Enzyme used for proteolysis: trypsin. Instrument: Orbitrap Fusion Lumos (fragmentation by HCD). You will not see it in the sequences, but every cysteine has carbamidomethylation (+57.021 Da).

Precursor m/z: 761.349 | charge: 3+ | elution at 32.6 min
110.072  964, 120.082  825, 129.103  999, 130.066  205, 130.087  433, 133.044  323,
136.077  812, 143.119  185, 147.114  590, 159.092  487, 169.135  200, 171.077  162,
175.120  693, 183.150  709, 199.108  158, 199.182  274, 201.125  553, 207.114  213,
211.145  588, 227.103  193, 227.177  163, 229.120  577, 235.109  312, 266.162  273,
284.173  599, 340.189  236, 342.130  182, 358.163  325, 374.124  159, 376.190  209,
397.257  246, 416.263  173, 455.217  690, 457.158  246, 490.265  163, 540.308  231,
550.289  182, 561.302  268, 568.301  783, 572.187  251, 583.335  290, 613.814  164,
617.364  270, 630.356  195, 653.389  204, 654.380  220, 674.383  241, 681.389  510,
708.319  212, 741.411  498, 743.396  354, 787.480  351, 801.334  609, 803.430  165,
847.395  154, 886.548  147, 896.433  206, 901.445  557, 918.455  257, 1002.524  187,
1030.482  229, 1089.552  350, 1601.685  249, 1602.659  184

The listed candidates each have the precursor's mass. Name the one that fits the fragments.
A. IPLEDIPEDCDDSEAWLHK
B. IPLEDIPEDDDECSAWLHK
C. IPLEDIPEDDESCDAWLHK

Option: B; peptide: IPLEDIPEDDDECSAWLHK.

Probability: 99%
Interpreted peaks: 110.072 [immonium H]; 129.103 [y1-H2O]; 130.087 [y1-NH3]; 133.044 [immonium C(cam)]; 147.114 [y1]; 159.092 [immonium W]; 183.150 [a2]; 211.145 [b2]; 266.162 [y2-H2O]; 284.173 [y2]; 340.189 [internal PLE]; 342.130 [internal PED]; 358.163 [internal LED]; 397.257 [y3]; 455.217 [internal PLED]; 457.158 [internal PEDD]; 540.308 [a5]; 550.289 [b5-H2O]; 568.301 [b5]; 572.187 [internal PEDDD]; 583.335 [y4]; 653.389 [a6]; 654.380 [y5]; 681.389 [b6]; 741.411 [y6]; 801.334 [y13++]; 901.445 [y7]; 1030.482 [y8]; 1601.685 [y13]